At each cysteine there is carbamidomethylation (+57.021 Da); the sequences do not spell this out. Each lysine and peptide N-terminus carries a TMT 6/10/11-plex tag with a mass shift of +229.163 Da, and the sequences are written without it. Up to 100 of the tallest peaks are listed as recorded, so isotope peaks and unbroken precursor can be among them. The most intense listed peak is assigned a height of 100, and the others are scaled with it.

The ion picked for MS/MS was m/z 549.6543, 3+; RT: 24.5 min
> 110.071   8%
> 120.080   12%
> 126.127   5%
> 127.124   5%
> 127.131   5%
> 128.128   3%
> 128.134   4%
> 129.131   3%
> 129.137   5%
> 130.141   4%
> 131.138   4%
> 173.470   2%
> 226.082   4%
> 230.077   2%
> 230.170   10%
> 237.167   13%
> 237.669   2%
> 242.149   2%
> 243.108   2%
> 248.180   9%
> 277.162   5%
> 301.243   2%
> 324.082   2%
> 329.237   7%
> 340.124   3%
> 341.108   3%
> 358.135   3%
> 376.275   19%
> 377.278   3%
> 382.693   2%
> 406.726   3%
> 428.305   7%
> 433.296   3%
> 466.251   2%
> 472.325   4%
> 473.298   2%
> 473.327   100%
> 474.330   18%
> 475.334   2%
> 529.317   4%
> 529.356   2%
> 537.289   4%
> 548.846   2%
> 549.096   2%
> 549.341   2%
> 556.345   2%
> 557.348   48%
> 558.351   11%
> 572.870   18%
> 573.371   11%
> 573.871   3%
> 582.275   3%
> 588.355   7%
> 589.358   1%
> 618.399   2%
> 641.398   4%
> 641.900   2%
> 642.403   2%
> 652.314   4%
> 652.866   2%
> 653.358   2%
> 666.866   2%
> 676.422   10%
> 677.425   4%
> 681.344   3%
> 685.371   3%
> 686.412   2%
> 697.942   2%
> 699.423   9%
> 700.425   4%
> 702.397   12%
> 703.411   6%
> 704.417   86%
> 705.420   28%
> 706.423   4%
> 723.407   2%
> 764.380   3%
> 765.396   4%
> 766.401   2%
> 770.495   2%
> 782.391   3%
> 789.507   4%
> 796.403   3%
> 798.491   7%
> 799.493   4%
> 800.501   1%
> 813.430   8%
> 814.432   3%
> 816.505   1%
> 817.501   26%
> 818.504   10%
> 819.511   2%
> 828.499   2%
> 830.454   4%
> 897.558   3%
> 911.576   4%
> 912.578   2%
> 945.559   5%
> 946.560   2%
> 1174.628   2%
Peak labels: 120.080 = imm(F), 126.127 = reporter ion, 127.124 = reporter ion, 127.131 = reporter ion, 128.128 = reporter ion, 128.134 = reporter ion, 129.131 = reporter ion, 129.137 = reporter ion, 130.141 = reporter ion, 131.138 = reporter ion, 230.077 = internal-ND, 230.170 = tag ion, 237.167 = y2²⁺, 237.669 = y2²⁺ M+1, 242.149 = internal-IQ, 243.108 = internal-QN, 301.243 = a1, 329.237 = b1, 358.135 = internal-QND, 376.275 = y1, 377.278 = y1 M+1, 406.726 = y5-H2O²⁺, 428.305 = b2, 473.327 = y2, 474.330 = y2 M+1, 475.334 = y2 M+2, 529.356 = a3, 537.289 = y7-NH3²⁺, 557.348 = b3, 558.351 = b3 M+1, 588.355 = y3, 589.358 = y3 M+1, 676.422 = a4, 677.425 = a4 M+1, 685.371 = y4-NH3, 686.412 = b4-H2O, 702.397 = y4, 704.417 = b4, 705.420 = b4 M+1, 706.423 = b4 M+2, 789.507 = a5, 813.430 = y5-NH3, 814.432 = y5-NH3 M+1, 817.501 = b5, 818.504 = b5 M+1, 819.511 = b5 M+2, 830.454 = y5, 945.559 = b6, 946.560 = b6 M+1, 1174.628 = b8
Best candidate: VVEFIQNDPK - 0.99
PTMs: only the fixed ones
Formula: C70[13C]8H125N15[15N]2O21
Calculated mass: 1645.9445 Da
Share of listed intensity explained: 75%
Protein match: Flap endonuclease 1 (CTHT_0016650, G0S2B5)
Taxon: Chaetomium thermophilum
Precursor neutral mass: 1645.941 Da
Stretches of unproven order: none

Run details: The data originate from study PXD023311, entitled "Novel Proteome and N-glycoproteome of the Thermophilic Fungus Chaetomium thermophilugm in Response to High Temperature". The sample originates from Thermochaetoides thermophila. Recorded for this sample: strain: CGMCC 3.17990; material: mycelium; medium: CCM medium; time: 3 days growth; temperature: 30, 50 and 55 °C mixed in one TMT set; fraction: 2. The protease here was trypsin. Spectra from Q Exactive Plus, fragmentation method HCD.